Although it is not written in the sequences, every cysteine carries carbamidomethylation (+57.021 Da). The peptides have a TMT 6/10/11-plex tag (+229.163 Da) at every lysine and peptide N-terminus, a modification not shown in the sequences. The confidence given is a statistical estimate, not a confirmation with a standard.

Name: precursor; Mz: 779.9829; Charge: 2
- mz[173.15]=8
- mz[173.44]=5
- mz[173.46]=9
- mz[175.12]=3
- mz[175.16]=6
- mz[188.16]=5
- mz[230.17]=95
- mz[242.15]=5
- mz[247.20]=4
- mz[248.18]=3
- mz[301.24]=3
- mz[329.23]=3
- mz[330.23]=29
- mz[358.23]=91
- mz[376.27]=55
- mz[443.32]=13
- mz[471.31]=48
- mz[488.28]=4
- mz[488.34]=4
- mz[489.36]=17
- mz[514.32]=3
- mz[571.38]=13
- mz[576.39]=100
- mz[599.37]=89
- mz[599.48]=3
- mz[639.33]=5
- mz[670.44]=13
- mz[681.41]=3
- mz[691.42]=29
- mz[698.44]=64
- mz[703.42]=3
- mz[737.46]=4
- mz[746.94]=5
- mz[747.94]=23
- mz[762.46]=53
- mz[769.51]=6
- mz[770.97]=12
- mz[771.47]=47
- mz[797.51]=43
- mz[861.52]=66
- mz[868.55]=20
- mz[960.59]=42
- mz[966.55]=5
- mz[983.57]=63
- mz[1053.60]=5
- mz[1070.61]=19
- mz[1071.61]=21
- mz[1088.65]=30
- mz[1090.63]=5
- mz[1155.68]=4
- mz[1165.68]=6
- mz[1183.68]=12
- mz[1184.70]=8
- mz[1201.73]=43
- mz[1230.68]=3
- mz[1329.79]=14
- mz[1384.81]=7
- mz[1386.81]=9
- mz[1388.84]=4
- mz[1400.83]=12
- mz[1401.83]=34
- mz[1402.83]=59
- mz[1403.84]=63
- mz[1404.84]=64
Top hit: QLQVVADSLK (confidence 99%)
Theoretical neutral mass: 1557.9496 Da | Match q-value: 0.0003 | Precursor neutral mass: 1557.951 Da
Ion assignments:
- mz[173.15]=8 unassigned
- mz[173.44]=5 unassigned
- mz[173.46]=9 unassigned
- mz[175.12]=3 unassigned
- mz[175.16]=6 unassigned
- mz[188.16]=5 unassigned
- mz[230.17]=95 cleaved tag
- mz[242.15]=5 internal LQ
- mz[247.20]=4 unassigned
- mz[248.18]=3 unassigned
- mz[301.24]=3 unassigned
- mz[329.23]=3 unassigned
- mz[330.23]=29 a(1)
- mz[358.23]=91 b(1)
- mz[376.27]=55 y(1)
- mz[443.32]=13 a(2)
- mz[471.31]=48 b(2)
- mz[488.28]=4 unassigned
- mz[488.34]=4 unassigned
- mz[489.36]=17 y(2)
- mz[514.32]=3 unassigned
- mz[571.38]=13 a(3)
- mz[576.39]=100 y(3)
- mz[599.37]=89 b(3)
- mz[599.48]=3 unassigned
- mz[639.33]=5 unassigned
- mz[670.44]=13 a(4)
- mz[681.41]=3 b(4)-NH3
- mz[691.42]=29 y(4)
- mz[698.44]=64 b(4)
- mz[703.42]=3 unassigned
- mz[737.46]=4 unassigned
- mz[746.94]=5 unassigned
- mz[747.94]=23 unassigned
- mz[762.46]=53 y(5)
- mz[769.51]=6 a(5)
- mz[770.97]=12 prec-H2O 2+
- mz[771.47]=47 prec-NH3 2+
- mz[797.51]=43 b(5)
- mz[861.52]=66 y(6)
- mz[868.55]=20 b(6)
- mz[960.59]=42 y(7)
- mz[966.55]=5 b(7)-NH3
- mz[983.57]=63 b(7)
- mz[1053.60]=5 unassigned
- mz[1070.61]=19 b(8)
- mz[1071.61]=21 y(8)-NH3
- mz[1088.65]=30 y(8)
- mz[1090.63]=5 unassigned
- mz[1155.68]=4 unassigned
- mz[1165.68]=6 b(9)-H2O
- mz[1183.68]=12 b(9)
- mz[1184.70]=8 y(9)-NH3
- mz[1201.73]=43 y(9)
- mz[1230.68]=3 unassigned
- mz[1329.79]=14 unassigned
- mz[1384.81]=7 unassigned
- mz[1386.81]=9 unassigned
- mz[1388.84]=4 unassigned
- mz[1400.83]=12 unassigned
- mz[1401.83]=34 unassigned
- mz[1402.83]=59 unassigned
- mz[1403.84]=63 unassigned
- mz[1404.84]=64 unassigned

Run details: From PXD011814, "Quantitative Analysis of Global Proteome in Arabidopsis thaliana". The sample was prepared from Arabidopsis thaliana. The peptides result from digestion with trypsin. Tandem mass spectra were obtained on Q Exactive by means of HCD fragmentation.